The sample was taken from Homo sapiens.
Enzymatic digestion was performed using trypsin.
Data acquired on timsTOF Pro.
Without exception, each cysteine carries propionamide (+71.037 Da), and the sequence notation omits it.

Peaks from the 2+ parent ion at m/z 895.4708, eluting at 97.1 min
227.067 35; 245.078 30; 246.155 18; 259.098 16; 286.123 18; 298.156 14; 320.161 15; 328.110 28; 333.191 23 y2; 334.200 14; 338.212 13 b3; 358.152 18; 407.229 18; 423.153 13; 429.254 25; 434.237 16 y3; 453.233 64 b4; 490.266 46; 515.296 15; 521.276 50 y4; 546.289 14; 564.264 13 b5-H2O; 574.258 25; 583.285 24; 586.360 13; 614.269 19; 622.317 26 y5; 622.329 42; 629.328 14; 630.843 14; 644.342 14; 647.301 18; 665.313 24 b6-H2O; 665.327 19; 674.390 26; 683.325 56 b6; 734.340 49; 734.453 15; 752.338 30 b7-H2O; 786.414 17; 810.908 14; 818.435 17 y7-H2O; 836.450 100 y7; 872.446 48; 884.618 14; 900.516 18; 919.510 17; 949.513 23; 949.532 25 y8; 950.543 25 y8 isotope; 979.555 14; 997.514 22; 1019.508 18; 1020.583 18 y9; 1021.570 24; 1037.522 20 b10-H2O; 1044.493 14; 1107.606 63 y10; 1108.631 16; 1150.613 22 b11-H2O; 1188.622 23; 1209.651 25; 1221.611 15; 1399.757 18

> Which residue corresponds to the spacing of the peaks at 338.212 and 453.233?
The residue mass of aspartate (D) is 115.027, which matches the gap of 115.021.

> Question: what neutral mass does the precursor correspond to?
First m/z − 1.00728, then × 2: 1788.927 Da.

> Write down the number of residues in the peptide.
Its length is 16 residues.

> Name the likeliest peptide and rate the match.
(pyro)-QLLDETSAITLTSTWK, firm

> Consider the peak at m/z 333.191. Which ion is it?
At m/z 333.191: y2, corresponding to the last 2 residues (WK), charge 1+.

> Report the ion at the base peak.
The peak at m/z 836.450 belongs to y7, i.e. the last 7 residues (TLTSTWK), charge 1+.